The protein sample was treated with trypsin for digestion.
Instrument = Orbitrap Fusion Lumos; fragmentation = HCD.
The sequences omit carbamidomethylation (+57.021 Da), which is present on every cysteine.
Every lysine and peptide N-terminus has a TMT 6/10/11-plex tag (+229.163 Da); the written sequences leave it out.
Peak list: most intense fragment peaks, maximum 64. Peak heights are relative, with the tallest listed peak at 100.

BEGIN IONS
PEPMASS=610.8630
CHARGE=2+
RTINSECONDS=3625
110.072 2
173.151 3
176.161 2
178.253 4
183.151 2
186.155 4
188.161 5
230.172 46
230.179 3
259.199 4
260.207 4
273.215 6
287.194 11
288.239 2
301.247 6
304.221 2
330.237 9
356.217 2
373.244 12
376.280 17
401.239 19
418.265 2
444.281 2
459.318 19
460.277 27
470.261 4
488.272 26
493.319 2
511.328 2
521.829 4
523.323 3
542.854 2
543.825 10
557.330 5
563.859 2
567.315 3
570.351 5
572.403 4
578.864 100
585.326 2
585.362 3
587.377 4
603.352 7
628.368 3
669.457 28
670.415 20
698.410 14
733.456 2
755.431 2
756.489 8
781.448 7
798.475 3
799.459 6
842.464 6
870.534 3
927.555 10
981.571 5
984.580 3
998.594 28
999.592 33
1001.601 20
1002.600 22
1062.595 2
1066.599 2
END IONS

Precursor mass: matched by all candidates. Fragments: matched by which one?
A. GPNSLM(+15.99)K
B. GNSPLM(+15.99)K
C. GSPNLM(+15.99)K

Option: B; peptide: GNSPLM(+15.99)K.

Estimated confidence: 0.99
Assignments:
ion	m/z
cleaved tag	230.172
a1	259.199
b1	287.194
a2	373.244
y1	376.280
b2	401.239
y2-CH4SO	459.318
a3	460.277
b3-H2O	470.261
b3	488.272
a4	557.330
b4-H2O	567.315
y3-CH4SO	572.403
parent-CH4SO++	578.864
b4	585.326
y4-CH4SO	669.457
a5	670.415
b5	698.410
y4	733.456
y5-CH4SO	756.489
b6-CH4SO	781.448
y6-CH4SO	870.534